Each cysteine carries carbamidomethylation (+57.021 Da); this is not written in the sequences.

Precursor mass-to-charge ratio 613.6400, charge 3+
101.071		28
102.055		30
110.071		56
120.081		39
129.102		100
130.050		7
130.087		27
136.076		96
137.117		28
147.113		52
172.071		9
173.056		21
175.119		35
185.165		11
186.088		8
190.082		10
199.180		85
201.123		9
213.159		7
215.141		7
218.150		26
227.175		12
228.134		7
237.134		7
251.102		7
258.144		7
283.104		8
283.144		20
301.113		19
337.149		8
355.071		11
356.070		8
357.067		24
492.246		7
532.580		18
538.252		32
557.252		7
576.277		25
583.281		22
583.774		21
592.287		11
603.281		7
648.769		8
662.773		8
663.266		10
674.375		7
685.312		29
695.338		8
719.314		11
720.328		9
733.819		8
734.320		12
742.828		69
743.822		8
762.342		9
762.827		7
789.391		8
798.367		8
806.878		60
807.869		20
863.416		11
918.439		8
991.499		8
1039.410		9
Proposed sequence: IIKDGEQHEDLN(+0.98)EVAK (0.99)
Modifications: deamidation on N12 | Elemental formula: C78H127N21O30 | Backbone bonds with an ion: 10 of 15 | Protein: Apoptosis-inducing factor 1, mitochondrial (AIFM1, O95831) | Species: Homo sapiens | Order not shown by the fragments: G5-E6, Q7-H8, L11-V14
Peaks accounted for:
  101.07 imm. Q
  102.06 imm. E
  110.07 imm. H
  129.10 y1-H2O
  130.09 y1-NH3
  147.11 y1
  173.06 internal-DG
  199.18 a2
  201.12 y2-NH3
  218.15 y2
  227.18 b2
  538.25 y14+++
  583.28 b10++
  583.77 y10-NH3++
  592.29 y10++
  674.38 y6
  685.31 y12++
  733.82 y13-H2O++
  734.32 y13-NH3++
  742.83 y13++
  789.39 y7
  798.37 y14-NH3++
  806.88 y14++
  863.42 y15++
  918.44 y8

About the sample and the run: The specimen is from Homo sapiens. Sample conditions: material: prostate tissue, formalin-fixed paraffin-embedded; method: Super-SILAC spike-in standard, SAX fractionation, Q Exactive; extract: whole cell protein extract, FASP digest. Peptides were generated by digestion with trypsin. Fragmentation | HCD.